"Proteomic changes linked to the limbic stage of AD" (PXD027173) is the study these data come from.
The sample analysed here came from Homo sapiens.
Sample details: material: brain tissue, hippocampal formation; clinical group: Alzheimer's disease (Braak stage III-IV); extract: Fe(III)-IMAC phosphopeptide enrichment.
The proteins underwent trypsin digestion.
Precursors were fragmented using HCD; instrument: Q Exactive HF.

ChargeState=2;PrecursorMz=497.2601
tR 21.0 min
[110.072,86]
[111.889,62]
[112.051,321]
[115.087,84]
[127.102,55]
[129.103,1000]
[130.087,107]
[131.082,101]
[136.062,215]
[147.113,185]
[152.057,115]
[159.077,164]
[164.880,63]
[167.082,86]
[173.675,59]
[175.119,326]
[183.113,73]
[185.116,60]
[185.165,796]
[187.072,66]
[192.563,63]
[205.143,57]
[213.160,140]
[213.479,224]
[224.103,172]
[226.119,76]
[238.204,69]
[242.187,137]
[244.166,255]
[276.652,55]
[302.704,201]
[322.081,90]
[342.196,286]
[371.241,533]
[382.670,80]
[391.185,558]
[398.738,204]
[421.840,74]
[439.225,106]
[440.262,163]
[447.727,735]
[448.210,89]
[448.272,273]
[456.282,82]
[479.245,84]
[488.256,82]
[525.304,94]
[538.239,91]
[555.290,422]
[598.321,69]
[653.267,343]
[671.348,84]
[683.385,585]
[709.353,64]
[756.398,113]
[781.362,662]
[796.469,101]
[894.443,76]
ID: VLKDS(ph)PVR (prob. 99%)
Elemental formula: C40H73N12O15P
Error: +0.1 ppm
Share of listed intensity explained: 58%
Cleavages seen: 6 of 7
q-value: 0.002
Neutral mass: 992.506 Da
Order not shown by the fragments: P6-V7
Ion assignments: y1 +R at 175.119, y3 +PV at 371.241, y4 +S(ph) at 538.239, y5 +D at 653.267, y6 +K at 781.362, y6^2+ at 391.185, y7 +L at 894.443, y7^2+ at 447.727, b2 +VL at 213.160, b4 +KD at 456.282, y4-98 at 440.262, y5-98 at 555.290, y6-98 at 683.385, y6-98^2+ at 342.196, y6-17^2+ at 382.670, y7-98 at 796.469, y7-98^2+ at 398.738, b5-98 at 525.304, a2 at 185.165, prec-98^2+ at 448.272, prec-18^2+ at 488.256, int LK at 242.187